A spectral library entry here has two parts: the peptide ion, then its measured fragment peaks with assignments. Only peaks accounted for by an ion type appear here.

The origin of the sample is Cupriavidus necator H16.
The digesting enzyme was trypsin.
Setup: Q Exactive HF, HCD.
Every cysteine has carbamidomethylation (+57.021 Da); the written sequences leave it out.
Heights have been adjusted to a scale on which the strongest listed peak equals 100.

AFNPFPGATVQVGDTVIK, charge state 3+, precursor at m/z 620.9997
129.102: 26 = y(1)-H2O
130.086: 20 = y(1)-NH3
147.113: 33 = y(1)
191.118: 70 = a(2)
219.113: 54 = b(2)
226.118: 32 = internal PGA
260.197: 31 = y(2)
333.155: 25 = b(3)
460.314: 20 = y(4)
554.292: 21 = internal PGATVQ
560.250: 14 = b(5)-NH3
571.285: 31 = internal PFPGAT
575.343: 24 = y(5)
632.361: 100 = y(6)
642.862: 40 = y(13)²⁺
731.429: 70 = y(7)
842.457: 52 = y(8)-NH3
859.490: 47 = y(8)
1284.716: 19 = y(13)
Confidence: 99%

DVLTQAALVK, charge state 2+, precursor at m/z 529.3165
74.061: 4 = immonium T
84.045: 6 = immonium Q-NH3
84.081: 8 = immonium K-NH3
86.097: 100 = immonium L/I
88.040: 4 = a(1)
101.071: 6 = immonium Q
115.087: 4 = internal AA-CO
129.102: 13 = y(1)-H2O
130.086: 6 = y(1)-NH3
143.082: 4 = internal AA
147.113: 12 = y(1)
187.108: 79 = a(2)
187.144: 6 = internal LT-CO
197.129: 4 = internal LT-H2O
200.103: 13 = internal QA
215.103: 38 = b(2)
215.139: 8 = internal LT
230.113: 3 = internal TQ
246.182: 4 = y(2)
256.166: 3 = internal AAL
328.187: 4 = b(3)
359.265: 4 = y(3)
372.188: 4 = internal TQAA
413.263: 4 = y(8)-H2O²⁺
430.303: 5 = y(4)
501.340: 8 = y(5)
612.374: 2 = y(6)-NH3
629.399: 12 = y(6)
730.446: 27 = y(7)
825.519: 3 = y(8)-H2O
843.530: 18 = y(8)
Confidence: 99%

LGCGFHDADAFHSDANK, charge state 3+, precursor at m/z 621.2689
129.102: 100 = y(1)-H2O
130.086: 39 = y(1)-NH3
133.043: 53 = immonium C(cam)
143.118: 17 = a(2)
147.113: 45 = y(1)
171.113: 28 = b(2)
218.059: 15 = internal GC
253.093: 14 = internal HD
261.156: 26 = y(2)
275.081: 15 = internal GCG
285.135: 14 = internal FH
327.154: 13 = y(6)-H2O²⁺
331.143: 21 = b(3)
332.193: 43 = y(3)
336.159: 55 = y(6)²⁺
445.212: 30 = y(8)²⁺
447.218: 20 = y(4)
534.251: 73 = y(5)
564.566: 48 = y(15)³⁺
583.575: 39 = y(16)³⁺
595.757: 16 = y(11)²⁺
615.598: 17 = parent-NH3³⁺
664.286: 57 = y(12)²⁺
671.311: 63 = y(6)
708.292: 14 = b(13)²⁺
737.820: 16 = y(13)²⁺
765.806: 29 = b(14)²⁺
766.326: 49 = y(14)²⁺
787.322: 15 = b(7)
801.330: 13 = b(15)²⁺
818.379: 19 = y(7)
837.838: 11 = y(15)-NH3²⁺
846.349: 27 = y(15)²⁺
849.838: 12 = b(16)-NH3²⁺
858.348: 24 = b(8)
866.351: 23 = y(16)-NH3²⁺
874.857: 71 = y(16)²⁺
889.417: 12 = y(8)
973.387: 28 = b(9)
1044.418: 43 = b(10)
1075.479: 16 = y(10)
1190.507: 28 = y(11)
1191.493: 63 = b(11)
Confidence: 99%

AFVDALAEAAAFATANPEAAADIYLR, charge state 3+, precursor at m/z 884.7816
191.118: 20 = a(2)
199.108: 5 = internal PE-CO
219.113: 27 = b(2)
227.103: 10 = internal PE
258.109: 5 = internal AAD
272.124: 7 = internal AEA
286.140: 4 = internal VDA
298.140: 7 = internal PEA
300.155: 5 = internal DAL
318.181: 5 = b(3)
343.161: 5 = internal AEAA
371.192: 7 = internal DALA
433.207: 6 = b(4)
451.267: 8 = y(3)
476.251: 4 = a(5)
504.245: 10 = b(5)
559.796: 20 = y(10)²⁺
564.350: 15 = y(4)
599.317: 6 = b(6)-H2O
617.329: 11 = b(6)
679.377: 8 = y(5)
688.367: 7 = b(7)
750.415: 16 = y(6)
817.408: 7 = b(8)
821.452: 19 = y(7)
888.449: 9 = b(9)
892.489: 28 = y(8)
959.484: 11 = b(10)
1003.523: 5 = y(9)-H2O
1021.532: 11 = y(9)
1030.521: 11 = b(11)
1101.554: 4 = y(10)-NH3
1118.584: 100 = y(10)
1215.590: 4 = y(11)-NH3
1232.627: 29 = y(11)
1303.668: 14 = y(12)
1404.711: 11 = y(13)
1475.760: 8 = y(14)
Confidence: 99%

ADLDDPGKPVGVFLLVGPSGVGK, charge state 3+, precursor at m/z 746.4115
186.124: 5 = y(2)-H2O
187.072: 6 = b(2)
197.129: 6 = internal PV
201.124: 6 = internal DL-CO
204.135: 12 = y(2)
229.119: 6 = internal DL
233.165: 7 = internal FL-CO
261.160: 9 = internal FL
283.176: 20 = internal PGK
300.155: 7 = b(3)
344.146: 8 = internal DLD
360.225: 7 = y(4)
398.204: 13 = internal DPGK
530.209: 14 = b(5)
544.310: 38 = y(6)
582.798: 10 = b(12)²⁺
601.331: 100 = y(7)
656.334: 16 = b(13)²⁺
700.399: 69 = y(8)
712.875: 9 = b(14)²⁺
813.483: 34 = y(9)
926.569: 11 = y(10)
1065.521: 9 = b(11)
1073.635: 5 = y(11)
1164.590: 29 = b(12)
1311.660: 22 = b(13)
1424.746: 9 = b(14)
Confidence: 99%

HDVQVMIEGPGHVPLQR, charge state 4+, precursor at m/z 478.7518
175.119: 12 = y(1)
209.140: 7 = internal HV-CO
215.139: 7 = internal IE-CO
228.134: 4 = internal VQ
237.135: 9 = internal HV
240.614: 7 = b(4)²⁺
243.134: 6 = internal IE
253.093: 20 = b(2)
257.161: 4 = y(4)²⁺
290.147: 5 = b(5)²⁺
292.140: 6 = internal PGH
303.177: 4 = y(2)
334.151: 7 = b(3)-H2O
349.161: 5 = internal GPGH
352.161: 16 = b(3)
375.224: 9 = y(6)²⁺
391.208: 4 = internal PGHV
403.735: 4 = y(7)²⁺
452.261: 18 = y(8)²⁺
480.772: 51 = y(9)²⁺
496.287: 4 = y(4)-NH3
513.314: 100 = y(4)
536.288: 33 = y(10)-H2O²⁺
545.293: 30 = y(10)²⁺
551.293: 12 = a(5)
562.263: 4 = b(5)-NH3
579.288: 86 = b(5)
601.835: 33 = y(11)²⁺
612.382: 30 = y(5)
667.356: 9 = y(12)²⁺
710.328: 28 = b(6)
749.440: 11 = y(6)
806.462: 13 = y(7)
903.515: 7 = y(8)
960.538: 11 = y(9)
1089.579: 5 = y(10)
Confidence: 99%